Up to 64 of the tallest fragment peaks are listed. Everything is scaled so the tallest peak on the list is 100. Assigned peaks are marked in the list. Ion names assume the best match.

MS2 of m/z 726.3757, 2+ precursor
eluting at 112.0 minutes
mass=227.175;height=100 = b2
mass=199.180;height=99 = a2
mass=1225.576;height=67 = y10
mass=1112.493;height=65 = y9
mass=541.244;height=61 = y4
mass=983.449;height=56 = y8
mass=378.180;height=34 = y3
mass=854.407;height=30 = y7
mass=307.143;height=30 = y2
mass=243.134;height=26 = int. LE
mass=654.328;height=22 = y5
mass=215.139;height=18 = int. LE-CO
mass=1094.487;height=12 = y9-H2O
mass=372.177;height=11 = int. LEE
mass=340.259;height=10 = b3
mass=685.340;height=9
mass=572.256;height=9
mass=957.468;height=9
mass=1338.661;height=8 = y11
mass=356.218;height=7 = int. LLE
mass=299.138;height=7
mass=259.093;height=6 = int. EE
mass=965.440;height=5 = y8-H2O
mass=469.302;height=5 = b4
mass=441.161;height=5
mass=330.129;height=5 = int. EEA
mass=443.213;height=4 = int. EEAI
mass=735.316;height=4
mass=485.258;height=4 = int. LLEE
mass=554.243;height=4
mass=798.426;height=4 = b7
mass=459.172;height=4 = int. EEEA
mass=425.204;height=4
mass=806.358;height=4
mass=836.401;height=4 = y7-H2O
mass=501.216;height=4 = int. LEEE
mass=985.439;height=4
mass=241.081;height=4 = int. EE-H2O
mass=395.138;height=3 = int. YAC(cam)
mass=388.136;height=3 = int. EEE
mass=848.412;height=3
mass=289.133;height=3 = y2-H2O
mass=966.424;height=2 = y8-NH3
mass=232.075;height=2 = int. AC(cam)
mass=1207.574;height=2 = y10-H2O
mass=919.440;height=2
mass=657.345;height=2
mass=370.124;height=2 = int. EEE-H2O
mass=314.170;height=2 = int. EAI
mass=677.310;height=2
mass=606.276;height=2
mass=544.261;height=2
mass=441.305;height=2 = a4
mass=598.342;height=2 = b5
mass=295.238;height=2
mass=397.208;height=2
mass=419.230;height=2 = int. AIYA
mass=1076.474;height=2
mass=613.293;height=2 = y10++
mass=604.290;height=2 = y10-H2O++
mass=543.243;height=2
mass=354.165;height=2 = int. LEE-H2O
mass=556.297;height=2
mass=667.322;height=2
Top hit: LLLEEEAIYAC(cam)K, probability 0.99
Formula: C65H106N14O21S | Mass error: -0.6 ppm | Bond coverage: 9 of 11 | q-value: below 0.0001 | Order taken from the database: E6-A7, C11-K12

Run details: The sample was prepared from Aquifex aeolicus. Recorded for this sample: strain: VF5; material: cells; medium: SME mineral medium with H2/CO2 and thiosulfate; time: late exponential phase; extract: soluble fraction. The proteins were cleaved with trypsin. Run on Q Exactive, fragmented with HCD.